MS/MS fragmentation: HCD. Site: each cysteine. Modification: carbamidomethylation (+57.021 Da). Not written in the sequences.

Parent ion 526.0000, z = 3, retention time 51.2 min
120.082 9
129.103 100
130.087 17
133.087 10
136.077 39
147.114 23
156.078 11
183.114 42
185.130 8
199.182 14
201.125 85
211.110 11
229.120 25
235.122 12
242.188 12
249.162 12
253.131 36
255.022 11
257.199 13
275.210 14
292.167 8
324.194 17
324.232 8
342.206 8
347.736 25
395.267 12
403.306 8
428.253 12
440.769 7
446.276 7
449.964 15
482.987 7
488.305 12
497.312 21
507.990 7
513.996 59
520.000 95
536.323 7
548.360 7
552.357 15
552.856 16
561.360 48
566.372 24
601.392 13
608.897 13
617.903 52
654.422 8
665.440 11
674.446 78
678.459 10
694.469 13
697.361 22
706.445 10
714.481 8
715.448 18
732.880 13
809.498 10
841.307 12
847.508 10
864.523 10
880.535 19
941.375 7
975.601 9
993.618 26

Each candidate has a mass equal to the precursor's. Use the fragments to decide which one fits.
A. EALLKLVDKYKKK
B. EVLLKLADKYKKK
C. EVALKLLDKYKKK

B.

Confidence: 99%
Ions assigned:
147.114,y1
275.210,y2
403.306,y3
566.372,y4
694.469,y5
347.736,y5++
809.498,y6
880.535,y7
440.769,y7++
993.618,y8
497.312,y8++
561.360,y9++
617.903,y10++
674.446,y11++
449.964,y11+++
482.987,y12+++
229.120,b2
342.206,b3
715.448,b12++
129.103,y1-H2O
130.087,y1-NH3
257.199,y2-H2O
548.360,y4-H2O
975.601,y8-H2O
488.305,y8-H2O++
552.357,y9-H2O++
608.897,y10-H2O++
665.440,y11-H2O++
211.110,b2-H2O
324.194,b3-H2O
678.459,b6-H2O
864.523,b8-H2O
706.445,b12-H2O++
201.125,a2
520.000,precursor-H2O+++
185.130,int(LA)
242.188,int(LK)
292.167,int(KY)
428.253,int(KLAD)
136.077,Imm-Y
552.856,y9-H2O++ iso1